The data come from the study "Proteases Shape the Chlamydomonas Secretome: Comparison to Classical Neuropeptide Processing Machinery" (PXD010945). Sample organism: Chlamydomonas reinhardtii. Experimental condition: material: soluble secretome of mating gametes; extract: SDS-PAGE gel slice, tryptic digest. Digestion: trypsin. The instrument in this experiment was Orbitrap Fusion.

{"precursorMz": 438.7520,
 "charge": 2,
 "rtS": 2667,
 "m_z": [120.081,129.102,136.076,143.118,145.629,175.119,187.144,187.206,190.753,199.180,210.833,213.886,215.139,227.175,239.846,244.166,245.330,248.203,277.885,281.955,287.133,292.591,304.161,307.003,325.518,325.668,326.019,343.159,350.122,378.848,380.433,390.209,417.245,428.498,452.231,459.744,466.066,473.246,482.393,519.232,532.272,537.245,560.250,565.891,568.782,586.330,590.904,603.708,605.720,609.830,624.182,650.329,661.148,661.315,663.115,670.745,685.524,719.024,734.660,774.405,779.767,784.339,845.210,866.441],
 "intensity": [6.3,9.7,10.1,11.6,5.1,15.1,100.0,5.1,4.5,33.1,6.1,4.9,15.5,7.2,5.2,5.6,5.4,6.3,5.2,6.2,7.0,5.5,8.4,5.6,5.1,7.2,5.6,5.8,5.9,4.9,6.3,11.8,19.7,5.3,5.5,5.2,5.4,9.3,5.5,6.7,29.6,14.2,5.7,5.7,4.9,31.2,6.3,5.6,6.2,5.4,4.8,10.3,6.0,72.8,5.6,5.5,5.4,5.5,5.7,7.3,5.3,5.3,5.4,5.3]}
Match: ILLM[+15.9949]GGTR - fairly high
PTMs: oxidation on M4
Calculated monoisotopic mass: 875.4899 Da
Intensity explained: 22%
Bond coverage: 4 of 7
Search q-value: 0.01
Protein match: 38 kDa ribosome-associated protein (Rap38, Q6Y682)
Precursor neutral mass: 875.489 Da
Stretches of unproven order: G5-T7
Peak identities:
175.119	y1
199.180	a2
227.175	b2
325.668	y6^2
390.209	y4
473.246	y5-64
519.232	y5-18
537.245	y5
586.330	y6-64
650.329	y6